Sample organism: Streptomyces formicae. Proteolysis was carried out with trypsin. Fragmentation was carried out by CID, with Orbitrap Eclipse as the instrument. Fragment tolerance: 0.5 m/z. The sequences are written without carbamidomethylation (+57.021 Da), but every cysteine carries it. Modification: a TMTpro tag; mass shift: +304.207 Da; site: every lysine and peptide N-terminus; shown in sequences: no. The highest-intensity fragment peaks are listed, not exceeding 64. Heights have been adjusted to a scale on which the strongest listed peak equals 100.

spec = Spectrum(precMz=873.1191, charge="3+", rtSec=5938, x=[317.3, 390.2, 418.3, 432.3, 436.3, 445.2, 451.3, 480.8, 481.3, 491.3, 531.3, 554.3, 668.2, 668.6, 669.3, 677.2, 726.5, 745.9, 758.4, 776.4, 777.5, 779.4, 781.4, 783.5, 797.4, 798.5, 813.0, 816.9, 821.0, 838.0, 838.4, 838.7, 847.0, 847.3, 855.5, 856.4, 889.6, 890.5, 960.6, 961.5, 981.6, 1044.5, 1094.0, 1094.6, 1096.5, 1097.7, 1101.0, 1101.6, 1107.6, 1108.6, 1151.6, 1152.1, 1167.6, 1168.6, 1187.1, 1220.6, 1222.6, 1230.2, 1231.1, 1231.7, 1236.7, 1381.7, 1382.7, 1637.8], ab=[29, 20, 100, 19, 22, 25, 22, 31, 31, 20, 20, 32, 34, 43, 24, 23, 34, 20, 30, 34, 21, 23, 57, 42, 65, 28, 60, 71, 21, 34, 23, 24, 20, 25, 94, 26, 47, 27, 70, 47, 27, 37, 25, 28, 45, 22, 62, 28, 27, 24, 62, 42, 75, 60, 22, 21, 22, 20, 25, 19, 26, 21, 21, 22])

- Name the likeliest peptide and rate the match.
    LPSSSLAFEDVADLAEHVDAAR	almost certain

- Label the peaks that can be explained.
  y(3) 317.3
b(1) 418.3
y(4) 432.3
y(9)++ 491.3
y(5) 531.3
y(6) 668.2
b(5) 776.4
b(5) M+1 777.5
y(7)-H2O 779.4
y(7) 797.4
y(7) M+1 798.5
b(6) 889.6
b(6) M+1 890.5
b(7) 960.6
b(7) M+1 961.5
y(9) 981.6
b(17)++ 1044.5
b(18)++ 1094.0
y(10) 1096.5
y(10) M+1 1097.7
y(21)++ 1101.0
b(8) 1107.6
y(11) 1167.6
y(11) M+1 1168.6
b(21)++ 1222.6
b(9) 1236.7
y(13) 1381.7
y(13) M+1 1382.7

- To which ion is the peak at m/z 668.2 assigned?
  m/z 668.2 is y(6): the last 6 residues (HVDAAR), charge 1+.

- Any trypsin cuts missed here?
  It has none.